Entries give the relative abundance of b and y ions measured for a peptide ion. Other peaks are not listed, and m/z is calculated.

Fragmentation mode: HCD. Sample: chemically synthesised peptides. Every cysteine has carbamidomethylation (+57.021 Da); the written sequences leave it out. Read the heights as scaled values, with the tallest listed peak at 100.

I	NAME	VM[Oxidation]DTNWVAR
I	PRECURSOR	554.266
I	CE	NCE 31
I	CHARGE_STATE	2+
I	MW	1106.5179
Mass,Abund,label
175.1190,21,y1
246.1561,21,y2
247.1111,21,b2
345.2245,17,y3
362.1380,6,b3
463.1857,3,b4
504.7320,9,y8++
531.3038,15,y4
645.3467,22,y5
746.3944,30,y6
861.4213,100,y7
1008.4567,16,y8
END

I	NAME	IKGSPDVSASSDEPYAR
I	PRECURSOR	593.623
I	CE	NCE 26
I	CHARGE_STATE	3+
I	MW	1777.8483
Mass,Abund,label
175.1190,6,y1
242.1863,7,b2
246.1561,6,y2
253.6397,23,y4++
299.6634,2,b6++
349.1976,6,b7++
375.6745,1,y6++
386.2398,6,b4
392.7136,10,b8++
409.2194,7,y3
419.1905,5,y7++
428.2322,5,b9++
462.7065,9,y8++
471.7482,8,b10++
498.2251,3,y9++
506.2722,100,y4
515.2642,2,b11++
541.7411,2,y10++
572.7776,8,b12++
598.3195,24,b6
635.3148,34,y5
637.2990,5,b13++
697.3151,4,y13++
697.3879,26,b7
750.3417,43,y6
784.4199,19,b8
833.3893,1,y16++
837.3737,43,y7
855.4570,20,b9
924.4058,49,y8
942.4891,7,b10
995.4429,12,y9
1029.5211,2,b11
1082.4749,8,y10
1144.5481,4,b12
1273.5907,4,b13
END

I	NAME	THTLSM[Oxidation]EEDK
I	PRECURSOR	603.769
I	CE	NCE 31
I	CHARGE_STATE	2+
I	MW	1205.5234
Mass,Abund,label
147.1128,8,y1
239.1139,100,b2
262.1397,15,y2
340.1616,16,b3
391.1823,4,y3
453.2456,3,b4
520.2249,4,y4
540.2776,1,b5
553.2451,19,y9++
667.2603,3,y5
687.3130,1,b6
754.2924,14,y6
816.3557,2,b7
867.3764,20,y7
945.3982,3,b8
968.4241,58,y8
1060.4252,3,b9
END

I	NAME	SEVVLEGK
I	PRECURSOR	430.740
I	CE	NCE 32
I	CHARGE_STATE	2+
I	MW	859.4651
Mass,Abund,label
147.1128,7,y1
204.1343,51,y2
217.0819,100,b2
316.1503,15,b3
333.1768,34,y3
446.2609,59,y4
545.3293,55,y5
644.3978,68,y6
773.4404,3,y7
END

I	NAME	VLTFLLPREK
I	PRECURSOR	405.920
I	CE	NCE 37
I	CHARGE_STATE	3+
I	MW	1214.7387
Mass,Abund,label
147.1128,2,y1
213.1598,12,b2
265.1583,5,y4++
276.1554,3,y2
314.2074,2,b3
321.7003,3,y5++
378.2423,1,y6++
432.2565,5,y3
451.7766,1,y7++
529.3093,100,y4
642.3933,49,y5
755.4774,55,y6
902.5458,12,y7
1003.5935,3,y8
END

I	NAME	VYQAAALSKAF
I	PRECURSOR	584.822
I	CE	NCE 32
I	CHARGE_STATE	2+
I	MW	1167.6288
Mass,Abund,label
166.0863,70,y1
237.1234,23,y2
263.1390,82,b2
365.2183,55,y3
391.1976,65,b3
452.2504,92,y4
462.2347,26,b4
502.2822,5,b10++
533.2719,14,b5
565.3344,55,y5
636.3715,56,y6
707.4086,73,y7
778.4457,100,y8
906.5043,48,y9
1003.5571,14,b10
1069.5676,12,y10
END

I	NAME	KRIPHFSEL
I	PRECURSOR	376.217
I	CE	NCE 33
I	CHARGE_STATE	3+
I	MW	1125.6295
Mass,Abund,label
132.1019,62,y1
285.2033,14,b2
316.7032,100,b5++
390.2374,35,b6++
398.2874,8,b3
433.7534,36,b7++
495.3402,4,b4
498.2747,13,b8++
632.3991,45,b5
779.4675,3,b6
END

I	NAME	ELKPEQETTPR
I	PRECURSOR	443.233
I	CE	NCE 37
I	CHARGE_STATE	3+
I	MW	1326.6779
Mass,Abund,label
136.5895,3,y2++
175.1190,42,y1
187.1133,2,y3++
272.1717,93,y2
373.2194,42,y3
474.2671,100,y4
479.2354,4,y8++
543.2829,7,y9++
603.3097,50,y5
731.3682,10,y6
860.4108,5,y7
957.4636,14,y8
END

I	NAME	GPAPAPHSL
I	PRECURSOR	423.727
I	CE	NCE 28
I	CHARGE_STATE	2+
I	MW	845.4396
Mass,Abund,label
155.0815,92,b2
219.1339,4,y2
226.1186,43,b3
311.1714,38,y6++
323.1714,1,b4
346.6899,2,y7++
356.1928,9,y3
394.2085,2,b5
395.2163,3,y8++
453.2456,71,y4
524.2827,11,y5
621.3355,100,y6
628.3202,1,b7
692.3726,34,y7
END

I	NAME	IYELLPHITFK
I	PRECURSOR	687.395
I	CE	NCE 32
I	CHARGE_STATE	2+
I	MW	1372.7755
Mass,Abund,label
147.1128,7,y1
277.1547,61,b2
294.1812,7,y2
323.1896,1,y5++
371.7159,7,y6++
395.2289,16,y3
406.1973,85,b3
428.2580,2,y7++
508.3130,14,y4
519.2813,18,b4
540.8080,2,b9++
549.3213,1,y9++
614.3422,3,b10++
630.8530,3,y10++
632.3654,1,b5
645.3719,11,y5
742.4246,100,y6
855.5087,18,y7
866.4771,2,b7
968.5928,16,y8
1080.6088,4,b9
1097.6354,25,y9
1260.6987,7,y10
END

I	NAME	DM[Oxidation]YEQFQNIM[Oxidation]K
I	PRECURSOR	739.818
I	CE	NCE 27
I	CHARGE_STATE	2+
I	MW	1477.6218
Mass,Abund,label
147.1128,12,y1
263.0696,100,b2
294.1482,36,y2
407.2323,13,y3
426.1329,32,b3
462.7340,1,y7++
521.2752,31,y4
555.1755,20,b4
608.7870,6,y9++
649.3338,23,y5
682.3047,3,y10++
683.2341,8,b5
796.4022,37,y6
830.3026,9,b6
924.4608,34,y7
958.3611,3,b7
1053.5034,28,y8
1072.4041,2,b8
1185.4882,4,b9
1216.5667,36,y9
1332.5236,1,b10
END

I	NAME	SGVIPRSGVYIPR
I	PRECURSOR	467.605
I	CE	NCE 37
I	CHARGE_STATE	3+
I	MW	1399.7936
Mass,Abund,label
145.0608,8,b2
175.1190,10,y1
244.1292,16,b3
272.1717,12,y2
385.2558,3,y3
474.2747,4,y8++
522.8011,100,y9++
548.3191,9,y4
579.3431,52,y10++
610.3671,2,b6
628.8773,20,y11++
647.3875,1,y5
657.3881,18,y12++
704.4090,5,y6
754.4206,1,b8
791.4410,18,y7
END